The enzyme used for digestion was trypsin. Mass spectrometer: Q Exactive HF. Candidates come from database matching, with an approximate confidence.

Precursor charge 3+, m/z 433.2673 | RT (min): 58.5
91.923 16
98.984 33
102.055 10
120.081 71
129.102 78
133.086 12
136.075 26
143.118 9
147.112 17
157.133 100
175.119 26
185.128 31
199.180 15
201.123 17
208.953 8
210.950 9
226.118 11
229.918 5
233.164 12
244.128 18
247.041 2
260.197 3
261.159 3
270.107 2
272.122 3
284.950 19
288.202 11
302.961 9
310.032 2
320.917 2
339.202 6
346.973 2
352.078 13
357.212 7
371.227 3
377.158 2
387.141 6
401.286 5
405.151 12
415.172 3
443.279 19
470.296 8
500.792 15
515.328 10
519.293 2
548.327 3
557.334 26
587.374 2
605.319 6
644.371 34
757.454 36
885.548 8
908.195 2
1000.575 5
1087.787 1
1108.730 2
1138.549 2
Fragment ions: 175.12: y1 +R, 288.20: y2 +I, 515.33: y4 +QV, 644.37: y5 +E, 757.45: y6 +I, 885.55: y7 +K, 443.28: y7(2+), 1000.58: y8 +D, 500.79: y8(2+), 557.33: y9(2+) +L, 185.13: b2 +AL, 548.33: y9-18(2+), 157.13: a2, 357.21: internal-LDK, 371.23: internal-KIE, 470.30: internal-LLDK, 102.06: imm. E
Rank 1: ALLDKIEQVIR (confident)
Chemical formula: C58H104N16O17 | Monoisotopic mass: 1296.7765 Da | Mass error: +2.7 ppm | Share of listed intensity explained: 43% | Backbone bonds with an ion: 8 of 10 | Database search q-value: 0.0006